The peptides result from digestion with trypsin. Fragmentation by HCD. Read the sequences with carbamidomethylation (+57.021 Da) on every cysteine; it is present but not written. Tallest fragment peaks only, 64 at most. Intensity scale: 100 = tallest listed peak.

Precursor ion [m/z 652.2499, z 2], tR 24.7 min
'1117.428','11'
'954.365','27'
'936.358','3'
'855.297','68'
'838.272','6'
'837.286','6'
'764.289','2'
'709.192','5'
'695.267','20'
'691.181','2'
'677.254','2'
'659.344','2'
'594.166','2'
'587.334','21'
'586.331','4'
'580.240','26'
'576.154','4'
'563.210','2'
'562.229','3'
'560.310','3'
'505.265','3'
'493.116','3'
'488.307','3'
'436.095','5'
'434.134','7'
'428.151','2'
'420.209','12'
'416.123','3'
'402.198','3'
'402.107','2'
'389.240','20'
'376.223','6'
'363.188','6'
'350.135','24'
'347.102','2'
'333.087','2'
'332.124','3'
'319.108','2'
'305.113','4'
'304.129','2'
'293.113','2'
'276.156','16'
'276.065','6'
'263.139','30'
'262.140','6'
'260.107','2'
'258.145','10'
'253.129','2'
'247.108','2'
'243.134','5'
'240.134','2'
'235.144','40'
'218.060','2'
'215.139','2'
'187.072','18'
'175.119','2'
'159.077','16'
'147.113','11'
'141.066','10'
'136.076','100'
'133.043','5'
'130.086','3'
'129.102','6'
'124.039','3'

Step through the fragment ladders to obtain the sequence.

With a charge of 2+, the precursor at m/z 652.2499 amounts to 1302.485 Da as a neutral molecule.

Reading the y ions from the C-terminus, with water plus a proton (19.018) as the start:
y1 147.113: +128.095 = K
y2 262.140: +115.027 = D
y3 363.188: +101.048 = T
y4 420.209: +57.021 = G
y5 580.240: +160.031 = C(+57.02)
y6 695.267: +115.027 = D
y7 855.297: +160.030 = C(+57.02)
y8 954.365: +99.068 = V
y9 1117.428: +163.063 = Y
Step from the last y ion to MH+: 186.06 = possibly W, or A + D, or E + G

b series, read from the N-terminus, starting from a proton (1.007):
b? 187.072: +186.065 = possibly W, or A + D, or E + G
b? 350.135: +163.063 = Y

That gives [gap 186.065]YVCDCGTDK; these steps do not settle the rest.

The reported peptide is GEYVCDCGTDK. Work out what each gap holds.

Gap 186.065 -> GE (186.064)
Whole peptide: calculated 1302.486 Da, measured 1302.485.

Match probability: 0.99
Marked peaks: 147.113 (y1), 262.140 (y2), 363.188 (y3), 420.209 (y4), 580.240 (y5), 695.267 (y6), 855.297 (y7), 428.151 (y7 2+), 954.365 (y8), 1117.428 (y9), 187.072 (b2), 350.135 (b3), 129.102 (y1-H2O), 130.086 (y1-NH3), 402.198 (y4-H2O), 562.229 (y5-H2O), 563.210 (y5-NH3), 677.254 (y6-H2O), 837.286 (y7-H2O), 838.272 (y7-NH3), 936.358 (y8-H2O), 332.124 (b3-H2O), 159.077 (a2), 218.060 (int CG), 235.144 (int YV-CO), 260.107 (int VC), 263.139 (int YV), 276.065 (int CD), 293.113 (int EY), 319.108 (int CGT), 333.087 (int DCG), 434.134 (int DCGT), 436.095 (int CDC), 493.116 (int CDCG), 133.043 (immonium C(cam)), 136.076 (immonium Y)